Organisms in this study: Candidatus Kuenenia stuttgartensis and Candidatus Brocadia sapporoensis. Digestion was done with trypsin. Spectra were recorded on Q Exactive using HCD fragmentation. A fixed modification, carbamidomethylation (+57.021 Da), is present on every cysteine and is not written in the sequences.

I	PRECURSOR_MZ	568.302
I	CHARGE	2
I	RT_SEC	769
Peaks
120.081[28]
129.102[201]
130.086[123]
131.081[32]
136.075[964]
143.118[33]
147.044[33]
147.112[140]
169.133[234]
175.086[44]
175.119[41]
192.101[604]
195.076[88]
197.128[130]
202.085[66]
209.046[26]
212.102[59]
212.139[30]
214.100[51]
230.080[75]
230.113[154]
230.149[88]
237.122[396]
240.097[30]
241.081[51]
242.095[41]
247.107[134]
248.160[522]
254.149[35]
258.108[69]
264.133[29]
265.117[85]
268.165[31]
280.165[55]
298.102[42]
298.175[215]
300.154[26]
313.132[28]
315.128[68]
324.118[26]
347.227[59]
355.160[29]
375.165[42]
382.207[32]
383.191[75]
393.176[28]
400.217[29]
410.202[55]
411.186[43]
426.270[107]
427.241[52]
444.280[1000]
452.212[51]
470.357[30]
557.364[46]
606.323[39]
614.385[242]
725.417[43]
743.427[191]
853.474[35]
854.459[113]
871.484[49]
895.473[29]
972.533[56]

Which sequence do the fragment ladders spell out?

Precursor (2+) at m/z 568.302: neutral mass 1134.589 Da.

Stepping through the y ions from the C-terminus, beginning from water plus a proton (19.018):
y1 147.112: +128.094 = K
y2 248.160: +101.048 = T
y3 347.227: +99.067 = V
y4 444.280: +97.053 = P
y5 557.364: +113.084 = L/I
y6 614.385: +57.021 = G
y7 743.427: +129.042 = E
y8 871.484: +128.057 = Q
y9 972.533: +101.049 = T
Last y ion to whole peptide (MH+): 163.06 = Y

b series read N-terminus first; origin at a proton (1.007):
b2 265.117: +264.110 = perhaps T + Y (order unknown)
b3 393.176: +128.059 = Q

Peptide: YTQEGLPVTK | calculated mass: 1134.592 Da. Caveat: nothing in these steps tells L from I.

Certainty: 99%
Annotated peaks:
ion	m/z
y1-H2O	129.10
y1-NH3	130.09
imm(Y)	136.08
y1	147.11
int PV-CO	169.13
int PV	197.13
int TQ-H2O	212.10
int TQ	230.11
y2-H2O	230.15
a2	237.12
int QE-H2O	240.10
b2-H2O	247.11
y2	248.16
int QE	258.11
b2	265.12
int GLP	268.17
int PVT-H2O	280.17
int PVT	298.18
int EGL	300.15
int QEG	315.13
y3	347.23
b3-H2O	375.17
b3	393.18
y4-H2O	426.27
y8-H2O 2+	427.24
y4	444.28
y5	557.36
y6	614.39
y7-H2O	725.42
y7	743.43
y8-H2O	853.47
y8-NH3	854.46
y8	871.48
y9	972.53